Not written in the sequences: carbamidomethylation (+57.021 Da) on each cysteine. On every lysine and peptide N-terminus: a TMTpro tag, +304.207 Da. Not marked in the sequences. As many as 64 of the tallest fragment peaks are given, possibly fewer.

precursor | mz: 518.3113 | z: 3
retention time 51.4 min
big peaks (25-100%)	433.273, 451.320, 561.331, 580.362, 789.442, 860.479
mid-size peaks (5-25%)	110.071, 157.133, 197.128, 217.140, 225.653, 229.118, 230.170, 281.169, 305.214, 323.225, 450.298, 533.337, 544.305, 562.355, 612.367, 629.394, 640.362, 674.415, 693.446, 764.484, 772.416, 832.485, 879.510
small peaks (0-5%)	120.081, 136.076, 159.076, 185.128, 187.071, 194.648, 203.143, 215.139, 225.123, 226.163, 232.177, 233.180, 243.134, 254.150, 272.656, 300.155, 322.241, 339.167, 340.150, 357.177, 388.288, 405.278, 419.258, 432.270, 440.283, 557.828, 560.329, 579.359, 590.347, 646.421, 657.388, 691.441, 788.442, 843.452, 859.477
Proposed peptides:
1) QQLDAIEK | very high, 99%
Modifications: only the fixed ones
Elemental formula: C56[13C]14H119N13[15N]4O21
Calculated monoisotopic mass: 1551.9118 Da
Precursor mass error: +0.2 ppm
Explained intensity: 80%
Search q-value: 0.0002
Observed mass: 1551.912 Da
Order taken from the database: none
Interpreted peaks: 580.36 -> y2, 789.44 -> b4, 561.33 -> b2, 433.27 -> b1, 451.32 -> y1, 860.48 -> b5, 562.36 -> y2-H2O, 305.21 -> intact tag, 693.45 -> y3, 674.42 -> b3, 229.12 -> int LD, 533.34 -> a2, 157.13 -> int AI-CO, 764.48 -> y4, 772.42 -> b4-NH3, 879.51 -> y5, 832.49 -> a5, 544.31 -> b2-NH3, 405.28 -> a1, 357.18 -> int QLD, 657.39 -> b3-NH3, 215.14 -> int IE-CO, 646.42 -> a3, 226.16 -> y1++, 300.16 -> int LDA, 225.12 -> int IE-H2O, 243.13 -> int IE, 185.13 -> int AI, 843.45 -> b5-NH3, 187.07 -> int DA, 159.08 -> int DA-CO

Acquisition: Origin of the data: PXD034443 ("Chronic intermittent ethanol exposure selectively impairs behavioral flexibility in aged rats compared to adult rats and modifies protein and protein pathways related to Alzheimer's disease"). The material is from Rattus norvegicus. Experimental condition: material: hippocampus; time: aged (70 weeks old at start); tmt mix: ethanol gavage and water gavage rats; fraction: 22. Proteolysis: trypsin. Acquisition instrument: Q Exactive HF.